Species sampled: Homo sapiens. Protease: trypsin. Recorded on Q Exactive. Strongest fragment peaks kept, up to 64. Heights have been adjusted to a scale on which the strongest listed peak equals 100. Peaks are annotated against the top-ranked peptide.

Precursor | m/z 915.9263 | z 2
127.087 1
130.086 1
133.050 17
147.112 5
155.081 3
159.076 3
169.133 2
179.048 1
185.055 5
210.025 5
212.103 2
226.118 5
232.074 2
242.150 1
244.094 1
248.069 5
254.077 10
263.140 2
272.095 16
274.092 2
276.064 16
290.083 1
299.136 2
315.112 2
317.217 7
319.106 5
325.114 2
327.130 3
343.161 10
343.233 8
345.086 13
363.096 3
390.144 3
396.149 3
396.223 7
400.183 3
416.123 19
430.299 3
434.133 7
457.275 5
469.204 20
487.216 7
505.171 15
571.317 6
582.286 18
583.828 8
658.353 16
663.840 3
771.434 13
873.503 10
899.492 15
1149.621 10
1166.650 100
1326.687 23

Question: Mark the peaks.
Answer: y(1) at 147.112, y(3) at 343.233, y(4) at 457.275, y(5) at 571.317, y(6) at 658.353, y(7) at 771.434, y(8) at 899.492, y(11) at 1166.650, y(11)(2+) at 583.828, y(12) at 1326.687, y(12)(2+) at 663.840, b(2) at 276.064, b(3) at 363.096, b(4) at 434.133, b(5) at 505.171, y(1)-NH3 at 130.086, y(11)-NH3 at 1149.621, b(3)-H2O at 345.086, b(4)-H2O at 416.123, a(2) at 248.069, internal PG-CO at 127.087, internal PG at 155.081, internal SA at 159.076, internal NP at 212.103, internal AC[Carbamidomethyl] at 232.074, internal LQ at 242.150, internal C[Carbamidomethyl]PG at 315.112, internal C[Carbamidomethyl]SA at 319.106, internal C[Carbamidomethyl]SAA at 390.144, internal PGLQ at 396.223

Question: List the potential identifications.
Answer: N[Deamidated]C[Carbamidomethyl]SAAC[Carbamidomethyl]PGLQLSNNPVK [very strong]

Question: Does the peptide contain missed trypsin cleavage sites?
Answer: Missed cleavages: none.

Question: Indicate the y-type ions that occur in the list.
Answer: y1, y3, y4, y5, y6, y7, y8, y11 and y12.

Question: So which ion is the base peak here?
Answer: That peak, m/z 1166.650, is y(11): the last 11 residues (PGLQLSNNPVK), charge 1+.

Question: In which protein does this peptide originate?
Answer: Integrin beta-2 (ITGB2, P05107), residues 642 to 658.